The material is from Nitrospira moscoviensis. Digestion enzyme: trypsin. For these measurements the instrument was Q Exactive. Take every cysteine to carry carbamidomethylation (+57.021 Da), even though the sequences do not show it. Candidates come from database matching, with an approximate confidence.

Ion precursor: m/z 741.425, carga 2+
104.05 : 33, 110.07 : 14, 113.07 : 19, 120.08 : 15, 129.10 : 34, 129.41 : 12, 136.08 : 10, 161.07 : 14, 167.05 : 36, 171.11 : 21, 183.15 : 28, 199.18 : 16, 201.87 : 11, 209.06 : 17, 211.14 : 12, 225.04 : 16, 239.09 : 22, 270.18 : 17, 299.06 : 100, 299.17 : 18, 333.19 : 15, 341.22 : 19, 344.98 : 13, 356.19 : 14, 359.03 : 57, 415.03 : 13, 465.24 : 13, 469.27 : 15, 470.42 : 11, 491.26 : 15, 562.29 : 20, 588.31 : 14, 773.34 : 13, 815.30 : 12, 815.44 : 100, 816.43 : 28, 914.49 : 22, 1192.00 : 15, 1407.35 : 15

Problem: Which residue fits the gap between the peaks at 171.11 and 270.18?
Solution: The peaks are 99.07 apart, matching valine (V) with residue mass 99.07.

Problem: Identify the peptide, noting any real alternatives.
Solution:
#1 LGVQAVVPGVAGTWK, confident

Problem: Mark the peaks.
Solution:
y1-H2O+: 129.10
b2+: 171.11
b3+: 270.18
internal-VQA: 299.17
y2+: 333.19
internal-GVQA: 356.19
b5+: 469.27
y4+: 491.26
y5+: 562.29
y8+: 815.44
y9+: 914.49

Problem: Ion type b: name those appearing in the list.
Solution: b2, b3 and b5.